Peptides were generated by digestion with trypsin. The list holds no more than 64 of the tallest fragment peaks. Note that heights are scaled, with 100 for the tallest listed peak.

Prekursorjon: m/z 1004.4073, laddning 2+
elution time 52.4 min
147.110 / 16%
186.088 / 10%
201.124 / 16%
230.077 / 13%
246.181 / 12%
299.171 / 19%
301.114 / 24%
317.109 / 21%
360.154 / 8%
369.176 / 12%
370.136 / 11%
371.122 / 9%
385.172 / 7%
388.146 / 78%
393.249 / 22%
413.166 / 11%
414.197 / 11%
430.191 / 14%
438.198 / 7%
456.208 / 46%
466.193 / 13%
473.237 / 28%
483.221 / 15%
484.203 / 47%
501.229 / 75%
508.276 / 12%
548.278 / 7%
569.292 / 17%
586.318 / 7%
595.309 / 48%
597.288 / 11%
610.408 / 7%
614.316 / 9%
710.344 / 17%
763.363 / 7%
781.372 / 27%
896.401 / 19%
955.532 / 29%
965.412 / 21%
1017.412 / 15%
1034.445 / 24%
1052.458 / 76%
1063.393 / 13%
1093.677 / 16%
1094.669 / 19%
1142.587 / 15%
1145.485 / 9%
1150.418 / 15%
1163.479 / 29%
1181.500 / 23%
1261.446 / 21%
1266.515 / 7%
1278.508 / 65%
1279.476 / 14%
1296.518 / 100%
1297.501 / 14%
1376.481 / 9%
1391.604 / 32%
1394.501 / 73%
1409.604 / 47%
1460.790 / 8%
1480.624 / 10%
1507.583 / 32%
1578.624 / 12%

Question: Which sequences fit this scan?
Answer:
- ISDNAIDESS[+79.9663]DADSDFVK 85%
- ISDNAIDES[+79.9663]SDADSDFVK 15%

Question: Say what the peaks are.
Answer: {"186.09": "internal NA", "201.12": "b2", "230.08": "internal DN", "246.18": "y2", "299.17": "internal NAI", "301.11": "internal DNA", "317.11": "internal SDN", "388.15": "internal SDNA", "393.25": "y3", "413.17": "b4-NH3", "414.20": "internal DNAI", "430.19": "b4", "473.24": "a5", "483.22": "b5-H2O", "484.20": "b5-NH3", "501.23": "b5", "508.28": "y4", "586.32": "a6", "595.31": "y5", "597.29": "b6-NH3", "614.32": "b6", "710.34": "y6", "763.36": "y7-H2O", "781.37": "y7", "896.40": "y8", "965.41": "y9-H3PO4", "1052.46": "y10-H3PO4", "1063.39": "y9", "1150.42": "y10", "1181.50": "y11-H3PO4", "1261.45": "y11-H2O", "1279.48": "y11", "1296.52": "y12-H3PO4", "1376.48": "y12-H2O", "1394.50": "y12", "1409.60": "y13-H3PO4", "1507.58": "y13", "1578.62": "y14"}